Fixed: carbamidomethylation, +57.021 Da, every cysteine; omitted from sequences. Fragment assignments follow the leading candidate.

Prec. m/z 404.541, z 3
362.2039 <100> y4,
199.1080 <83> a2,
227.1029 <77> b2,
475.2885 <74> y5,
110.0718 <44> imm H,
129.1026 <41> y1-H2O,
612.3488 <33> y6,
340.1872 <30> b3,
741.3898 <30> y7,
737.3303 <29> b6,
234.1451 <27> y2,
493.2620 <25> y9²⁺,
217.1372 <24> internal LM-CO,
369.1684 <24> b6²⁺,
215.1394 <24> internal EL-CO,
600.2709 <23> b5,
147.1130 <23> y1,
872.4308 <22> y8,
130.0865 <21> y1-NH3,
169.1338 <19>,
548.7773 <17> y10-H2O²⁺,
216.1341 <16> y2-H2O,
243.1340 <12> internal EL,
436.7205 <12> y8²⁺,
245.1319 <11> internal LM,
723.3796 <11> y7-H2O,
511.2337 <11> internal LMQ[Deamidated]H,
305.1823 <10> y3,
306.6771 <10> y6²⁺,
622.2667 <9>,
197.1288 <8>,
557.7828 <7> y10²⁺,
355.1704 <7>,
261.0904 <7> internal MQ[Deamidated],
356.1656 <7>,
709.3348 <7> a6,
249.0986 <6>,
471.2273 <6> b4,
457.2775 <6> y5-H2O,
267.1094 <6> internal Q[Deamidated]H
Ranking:
* PELMQ[Deamidated]HLGASK, probability 99%
PTMs: deamidation on Q5
Theoretical neutral mass: 1210.6016 Da
Backbone bonds with an ion: 10 of 10
Protein match: GTP cyclohydrolase 1 feedback regulatory protein (GCHFR, P30047)
Location: 26-36
Residues the ladder does not order: none

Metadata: Species: Homo sapiens. MS2 fragmentation method: HCD.